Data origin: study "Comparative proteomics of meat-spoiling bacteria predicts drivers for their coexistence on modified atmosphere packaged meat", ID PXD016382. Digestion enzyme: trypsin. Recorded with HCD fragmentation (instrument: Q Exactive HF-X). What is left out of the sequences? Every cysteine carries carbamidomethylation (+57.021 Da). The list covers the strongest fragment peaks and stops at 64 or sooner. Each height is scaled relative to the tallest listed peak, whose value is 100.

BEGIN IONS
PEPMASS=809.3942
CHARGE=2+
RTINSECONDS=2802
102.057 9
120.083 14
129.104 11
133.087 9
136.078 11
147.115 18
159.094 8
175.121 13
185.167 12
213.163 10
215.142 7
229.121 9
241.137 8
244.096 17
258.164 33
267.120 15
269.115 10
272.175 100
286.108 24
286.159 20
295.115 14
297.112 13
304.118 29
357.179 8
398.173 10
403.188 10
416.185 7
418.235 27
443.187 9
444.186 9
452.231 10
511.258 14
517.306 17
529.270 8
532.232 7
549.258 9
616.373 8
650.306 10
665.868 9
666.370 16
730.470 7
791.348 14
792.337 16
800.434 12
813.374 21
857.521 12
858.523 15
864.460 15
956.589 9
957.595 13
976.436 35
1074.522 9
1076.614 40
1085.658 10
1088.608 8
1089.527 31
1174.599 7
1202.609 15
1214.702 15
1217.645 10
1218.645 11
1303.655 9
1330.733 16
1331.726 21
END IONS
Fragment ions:
102.057 → imm(E)
129.104 → y1-H2O
136.078 → imm(Y)
147.115 → y1
244.096 → b3
286.108 → int TSD-H2O
304.118 → int TSD
398.173 → b5-H2O
416.185 → b5
511.258 → b6-H2O
529.270 → b6
532.232 → y5-NH3
549.258 → y5
650.306 → y6
813.374 → y7
976.436 → y8
1089.527 → y9
1202.609 → y10
1303.655 → y11
Candidate: AGDATLLYYTSDEAK (99%)
Monoisotopic mass: 1616.7570 Da
Mass error: +10.4 ppm
Precursor neutral mass: 1616.774 Da